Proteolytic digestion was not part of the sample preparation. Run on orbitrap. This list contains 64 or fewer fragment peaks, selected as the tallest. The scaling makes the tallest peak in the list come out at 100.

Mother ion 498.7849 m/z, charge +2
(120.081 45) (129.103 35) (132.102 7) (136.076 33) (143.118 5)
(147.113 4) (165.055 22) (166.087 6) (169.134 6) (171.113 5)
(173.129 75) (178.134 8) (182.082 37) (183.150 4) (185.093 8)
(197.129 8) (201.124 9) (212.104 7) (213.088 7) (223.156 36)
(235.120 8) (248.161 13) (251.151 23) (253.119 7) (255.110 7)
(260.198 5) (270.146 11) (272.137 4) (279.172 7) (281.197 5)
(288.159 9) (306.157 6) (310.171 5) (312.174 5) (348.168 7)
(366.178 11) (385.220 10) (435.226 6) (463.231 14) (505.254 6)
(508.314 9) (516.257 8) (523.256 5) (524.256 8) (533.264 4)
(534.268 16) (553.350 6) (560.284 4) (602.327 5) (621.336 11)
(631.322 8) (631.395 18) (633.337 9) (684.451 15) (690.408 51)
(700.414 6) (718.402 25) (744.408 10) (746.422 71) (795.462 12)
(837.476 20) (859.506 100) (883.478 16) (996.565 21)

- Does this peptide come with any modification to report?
  No, there is none to report.

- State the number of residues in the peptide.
  Residues: 8.

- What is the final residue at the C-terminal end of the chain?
  L/I, leucine or isoleucine.

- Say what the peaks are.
  132.10: y1 +L, 279.17: y2 +F, 631.40: y5 +RPV, 746.42: y6 +D, 859.51: y7 +L, 251.15: b2 +HL, 366.18: b3 +D, 310.17: b5 2+ +RP, 718.40: b6 +V, 348.17: b3-H2O, 505.25: b4-NH3, 223.16: a2, 690.41: a6, 996.57: precursor, 385.22: internal LDR, 120.08: imm F

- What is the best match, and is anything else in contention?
  HLDRPVFL - confident, 99%